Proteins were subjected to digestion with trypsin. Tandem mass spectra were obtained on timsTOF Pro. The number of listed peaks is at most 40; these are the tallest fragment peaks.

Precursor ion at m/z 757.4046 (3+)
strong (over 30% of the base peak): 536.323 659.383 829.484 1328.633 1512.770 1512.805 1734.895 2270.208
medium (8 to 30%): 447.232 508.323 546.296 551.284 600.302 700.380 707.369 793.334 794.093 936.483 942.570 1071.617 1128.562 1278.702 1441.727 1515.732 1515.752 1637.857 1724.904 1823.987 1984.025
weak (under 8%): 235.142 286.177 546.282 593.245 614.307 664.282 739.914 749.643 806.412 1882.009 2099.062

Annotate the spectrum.
286.177 b3 | 447.232 y4 | 508.323 a5 | 536.323 b5 | 546.296 y5 | 600.302 b11 2+ | 659.383 y6 | 806.412 b15 2+ | 829.484 y8 | 936.483 y17 2+ | 942.570 y9 | 1071.617 y10 | 1128.562 b10 | 1328.633 b12 | 1441.727 b13 | 1512.770 b14 | 1637.857 y15 | 1724.904 b16 | 1734.895 y16 | 1823.987 b17 | 2270.208 precursor

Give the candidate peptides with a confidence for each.
TAIIHPC[Carbamidomethyl]PTHAELAVLVGSQR (0.99)